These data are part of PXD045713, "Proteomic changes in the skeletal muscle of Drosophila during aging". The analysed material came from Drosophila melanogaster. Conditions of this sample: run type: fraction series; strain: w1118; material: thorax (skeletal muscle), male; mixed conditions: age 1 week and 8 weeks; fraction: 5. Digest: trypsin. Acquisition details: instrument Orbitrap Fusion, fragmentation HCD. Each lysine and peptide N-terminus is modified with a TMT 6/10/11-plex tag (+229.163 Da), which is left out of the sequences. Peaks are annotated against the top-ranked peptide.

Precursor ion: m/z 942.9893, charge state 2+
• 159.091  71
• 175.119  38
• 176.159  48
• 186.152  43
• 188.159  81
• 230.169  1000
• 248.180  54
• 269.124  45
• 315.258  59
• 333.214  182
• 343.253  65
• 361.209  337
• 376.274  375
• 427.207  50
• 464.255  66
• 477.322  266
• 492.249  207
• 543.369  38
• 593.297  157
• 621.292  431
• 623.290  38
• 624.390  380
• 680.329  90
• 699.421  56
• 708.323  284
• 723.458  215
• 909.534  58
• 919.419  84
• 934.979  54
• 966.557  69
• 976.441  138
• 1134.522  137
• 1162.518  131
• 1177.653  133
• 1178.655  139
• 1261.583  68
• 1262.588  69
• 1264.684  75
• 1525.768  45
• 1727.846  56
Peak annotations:
376.274	y1
477.322	y2
624.390	y3
723.458	y4
909.534	y5
966.557	y6
1177.653	y8
1264.684	y9
361.209	b1
492.249	b2
621.292	b3
708.323	b4
919.419	b6
976.441	b7
1162.518	b8
1261.583	b9
333.214	a1
464.255	a2
593.297	a3
680.329	a4
1134.522	a8
269.124	internal PNG
159.091	immonium W
230.169	tag ion
1178.655	y8 M+1
1262.588	b9 M+1
Likeliest peptide: MMESPNGWVFTK [confident]
Theoretical neutral mass: 1883.9680 Da; Explained intensity: 88%; Bond coverage: 10 of 11; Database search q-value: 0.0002; From protein: Lipid droplet-associated hydrolase (sturkopf, Q9W0H3); Observed mass: 1883.964 Da; Order not shown by the fragments: P5-N6